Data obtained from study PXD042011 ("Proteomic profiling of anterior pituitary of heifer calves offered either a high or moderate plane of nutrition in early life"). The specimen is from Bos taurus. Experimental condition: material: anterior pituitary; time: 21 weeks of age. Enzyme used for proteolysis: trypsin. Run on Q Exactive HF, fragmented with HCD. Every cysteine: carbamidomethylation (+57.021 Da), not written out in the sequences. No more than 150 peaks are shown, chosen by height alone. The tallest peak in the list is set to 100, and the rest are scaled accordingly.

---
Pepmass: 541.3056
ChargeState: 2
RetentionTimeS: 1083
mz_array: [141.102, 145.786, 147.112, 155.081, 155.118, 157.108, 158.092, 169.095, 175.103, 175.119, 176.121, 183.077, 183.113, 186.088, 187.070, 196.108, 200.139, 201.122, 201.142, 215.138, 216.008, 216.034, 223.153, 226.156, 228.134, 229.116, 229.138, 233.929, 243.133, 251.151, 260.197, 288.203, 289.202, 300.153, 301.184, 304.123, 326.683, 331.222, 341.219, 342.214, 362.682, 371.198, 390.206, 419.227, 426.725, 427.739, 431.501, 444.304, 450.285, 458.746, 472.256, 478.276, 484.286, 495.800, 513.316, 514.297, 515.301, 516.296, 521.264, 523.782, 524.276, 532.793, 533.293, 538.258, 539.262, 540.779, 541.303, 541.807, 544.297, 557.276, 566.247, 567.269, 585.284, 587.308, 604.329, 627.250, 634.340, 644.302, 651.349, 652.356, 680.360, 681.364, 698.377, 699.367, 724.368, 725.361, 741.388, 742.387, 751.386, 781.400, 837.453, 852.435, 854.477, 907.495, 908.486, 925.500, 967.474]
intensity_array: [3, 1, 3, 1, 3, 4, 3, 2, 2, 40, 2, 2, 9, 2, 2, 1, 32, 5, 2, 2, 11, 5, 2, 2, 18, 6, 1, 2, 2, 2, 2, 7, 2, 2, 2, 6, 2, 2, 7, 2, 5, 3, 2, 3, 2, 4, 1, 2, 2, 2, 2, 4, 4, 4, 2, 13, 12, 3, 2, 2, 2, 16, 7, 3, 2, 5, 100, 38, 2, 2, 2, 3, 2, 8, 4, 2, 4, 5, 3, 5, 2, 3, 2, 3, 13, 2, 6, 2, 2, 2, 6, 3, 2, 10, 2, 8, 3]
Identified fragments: 157.108 y1-H2O; 158.092 y1-NH3; 175.119 y1; 176.121 y1+i; 200.139 a2; 201.142 a2+i; 223.153 internal-LH-CO; 228.134 b2; 229.138 b2+i; 251.151 internal-LH; 331.222 y2; 341.219 b3; 362.682 y5-NH3^2; 371.198 y5^2; 419.227 y6-NH3^2; 427.739 y6^2; 444.304 y3; 450.285 a4; 478.276 b4; 484.286 y7^2; 532.793 precursor-NH3^2; 533.293 precursor-NH3^2+i; 541.303 precursor^2; 541.807 precursor^2+i; 587.308 y4-NH3; 604.329 y4; 724.368 y5-NH3; 741.388 y5; 742.387 y5+i; 751.386 b6; 837.453 y6-NH3; 854.477 y6; 907.495 b7
Shortlist:
1. NLLHCLRR	firm, 99%
PTMs: only the fixed ones
Theoretical neutral mass: 1080.5975 Da
Mass error: -0.8 ppm
Matched intensity: 63%
Bond coverage: 7 of 7
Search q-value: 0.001
Measured neutral mass: 1080.597 Da
Specificity: one end was not made by the enzyme